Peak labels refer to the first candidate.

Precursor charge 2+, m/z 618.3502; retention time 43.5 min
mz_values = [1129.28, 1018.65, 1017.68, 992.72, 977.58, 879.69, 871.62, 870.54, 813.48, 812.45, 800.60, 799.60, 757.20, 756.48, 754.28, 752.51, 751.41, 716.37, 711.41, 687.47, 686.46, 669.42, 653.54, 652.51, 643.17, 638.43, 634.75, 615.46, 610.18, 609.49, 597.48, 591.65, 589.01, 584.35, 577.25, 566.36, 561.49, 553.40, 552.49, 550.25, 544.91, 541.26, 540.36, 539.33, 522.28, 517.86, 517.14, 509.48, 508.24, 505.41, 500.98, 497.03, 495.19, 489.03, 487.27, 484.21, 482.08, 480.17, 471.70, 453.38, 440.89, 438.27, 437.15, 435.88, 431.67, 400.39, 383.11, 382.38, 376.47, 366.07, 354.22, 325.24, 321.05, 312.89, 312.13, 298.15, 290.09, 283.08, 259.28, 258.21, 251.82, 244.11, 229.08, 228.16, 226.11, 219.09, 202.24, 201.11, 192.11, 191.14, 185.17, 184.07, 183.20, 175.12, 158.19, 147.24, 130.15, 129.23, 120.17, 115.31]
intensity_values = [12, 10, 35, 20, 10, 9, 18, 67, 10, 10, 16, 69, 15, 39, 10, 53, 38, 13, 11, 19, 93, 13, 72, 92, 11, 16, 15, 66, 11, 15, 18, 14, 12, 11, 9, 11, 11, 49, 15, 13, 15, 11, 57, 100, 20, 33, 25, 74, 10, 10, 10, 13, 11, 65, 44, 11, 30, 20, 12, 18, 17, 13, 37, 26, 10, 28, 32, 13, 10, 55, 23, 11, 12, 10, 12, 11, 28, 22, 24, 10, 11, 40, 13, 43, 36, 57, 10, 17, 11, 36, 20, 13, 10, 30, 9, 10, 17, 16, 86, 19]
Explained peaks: y1 +K at 147.24, y2 +P at 244.11, y4 +SR at 487.27, y5 +Q at 615.46, y6 +A at 686.46, y7 +L at 799.60, y8 +A at 870.54, y8^2 at 435.88, y9 +F at 1017.68, y9^2 at 509.48, y10^2 +A at 544.91, b2 +FA at 219.09, b3 +F at 366.07, b4 +A at 437.15, b5 +L at 550.25, b9 at 992.72, y2-18 at 226.11, b2-18 at 201.11, a2 at 191.14, y3 or y7^2 at 400.39, p-18^2 at 609.49, b4 M+1 at 438.27, y6 M+1 at 687.47, y7 M+1 at 800.60, y8 M+1 at 871.62, y9 M+1 at 1018.65
Hits: {"FAFALAQSRPK": 0.99}
PTMs: none
Elemental formula: C58H90N16O14
Calculated mass: 1234.6822 Da
Share of listed intensity explained: 36%
Cleavages seen: 9 of 10
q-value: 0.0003
Protein: D-malate dehydrogenase [decarboxylating] (ttuC, A0A2N9AIL6)
Position in protein: 176-186
Residues the ladder does not order: S8-R9

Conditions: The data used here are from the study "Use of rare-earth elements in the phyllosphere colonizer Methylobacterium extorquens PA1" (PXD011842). The sample under study is from Methylorubrum extorquens PA1. Sample details: strain: PA1; material: bacterial cells. Protease: trypsin. Spectra were acquired by HCD fragmentation; the instrument was Orbitrap Fusion. Expect fragment mass errors of up to 0.5 m/z.